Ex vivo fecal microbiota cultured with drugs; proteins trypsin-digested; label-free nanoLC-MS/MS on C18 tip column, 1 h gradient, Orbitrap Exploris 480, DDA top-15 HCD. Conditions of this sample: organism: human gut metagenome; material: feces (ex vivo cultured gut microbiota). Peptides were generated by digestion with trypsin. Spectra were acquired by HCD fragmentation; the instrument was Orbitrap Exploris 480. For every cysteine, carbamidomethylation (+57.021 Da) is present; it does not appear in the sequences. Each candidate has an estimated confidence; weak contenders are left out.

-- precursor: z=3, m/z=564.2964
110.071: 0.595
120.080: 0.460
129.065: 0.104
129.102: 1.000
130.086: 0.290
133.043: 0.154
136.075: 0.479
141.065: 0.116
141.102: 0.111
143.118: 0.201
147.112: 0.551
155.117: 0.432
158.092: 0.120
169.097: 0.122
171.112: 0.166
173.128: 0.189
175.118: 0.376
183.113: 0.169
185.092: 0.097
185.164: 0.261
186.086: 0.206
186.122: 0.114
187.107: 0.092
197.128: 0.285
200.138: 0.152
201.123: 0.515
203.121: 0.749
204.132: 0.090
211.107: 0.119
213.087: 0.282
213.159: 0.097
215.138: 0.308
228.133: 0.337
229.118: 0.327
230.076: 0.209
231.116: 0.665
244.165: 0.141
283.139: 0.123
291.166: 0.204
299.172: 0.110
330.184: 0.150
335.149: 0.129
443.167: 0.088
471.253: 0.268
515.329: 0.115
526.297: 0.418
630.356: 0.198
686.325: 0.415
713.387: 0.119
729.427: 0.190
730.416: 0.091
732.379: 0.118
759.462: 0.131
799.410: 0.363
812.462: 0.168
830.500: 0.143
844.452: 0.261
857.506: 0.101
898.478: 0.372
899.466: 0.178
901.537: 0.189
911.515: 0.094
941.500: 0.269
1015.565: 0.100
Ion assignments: y1 +K = 147.112, y2 +G = 204.132, y3 +S = 291.166, y7 = 713.387, y8 +V = 812.462, y9 +V = 911.515, b2 +VE = 229.118, b4 +LE = 471.253, y1-H2O = 129.102, y1-NH3 = 130.086, y2-H2O = 186.122, y2-NH3 = 187.107, b2-H2O = 211.107, a2 = 201.123, imm(H) = 110.071
Call: VELEN[+0.9840]GHVVTAHISGK
ID confidence: highly likely, 90%
PTMs: deamidation on N5
Formula: C73H119N21O25
Mass error: -0.7 ppm
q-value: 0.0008
Measured neutral mass: 1689.867 Da
Order taken from the database: V1-E2, L3-E4, N5-H7, T10-I13